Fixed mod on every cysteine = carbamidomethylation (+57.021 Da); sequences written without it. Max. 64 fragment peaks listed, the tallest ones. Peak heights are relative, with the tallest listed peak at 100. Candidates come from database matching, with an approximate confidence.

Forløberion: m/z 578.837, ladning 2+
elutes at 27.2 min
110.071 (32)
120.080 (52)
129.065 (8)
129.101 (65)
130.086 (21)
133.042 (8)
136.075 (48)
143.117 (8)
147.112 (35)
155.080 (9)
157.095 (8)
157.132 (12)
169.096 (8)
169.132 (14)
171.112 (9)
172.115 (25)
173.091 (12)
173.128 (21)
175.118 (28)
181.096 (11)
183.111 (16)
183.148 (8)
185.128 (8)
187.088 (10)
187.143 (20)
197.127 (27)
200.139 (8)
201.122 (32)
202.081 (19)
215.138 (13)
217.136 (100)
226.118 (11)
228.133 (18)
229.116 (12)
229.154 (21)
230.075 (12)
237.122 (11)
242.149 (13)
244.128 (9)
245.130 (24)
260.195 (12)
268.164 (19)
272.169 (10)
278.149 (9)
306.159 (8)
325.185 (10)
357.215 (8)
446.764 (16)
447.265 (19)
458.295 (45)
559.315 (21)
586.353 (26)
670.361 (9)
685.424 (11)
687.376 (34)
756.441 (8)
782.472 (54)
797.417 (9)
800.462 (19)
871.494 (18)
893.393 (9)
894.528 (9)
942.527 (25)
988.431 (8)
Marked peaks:
* 175.118 = y1
* 559.315 = y5
* 687.376 = y6
* 800.462 = y7
* 871.494 = y8
* 942.527 = y9
* 215.138 = b2
* 357.215 = b4
* 197.127 = b2-H2O
* 268.164 = b3-H2O
* 187.143 = a2
Best candidate: LTAAIQGDIVR
Chance of being right: 99%
Also possible: none found
Mods: none
Molecular formula: C50H89N15O16
Calculated monoisotopic mass: 1155.6612 Da
Backbone bonds with an ion: 6 of 10
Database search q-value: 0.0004
Residues whose order the peaks leave open: L1-T2, G7-V10

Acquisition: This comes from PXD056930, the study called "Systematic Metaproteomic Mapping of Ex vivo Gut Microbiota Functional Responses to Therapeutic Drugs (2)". Conditions of this sample: organism: human gut metagenome; material: feces (ex vivo cultured gut microbiota). Enzyme: trypsin. These are HCD spectra acquired on Orbitrap Exploris 480.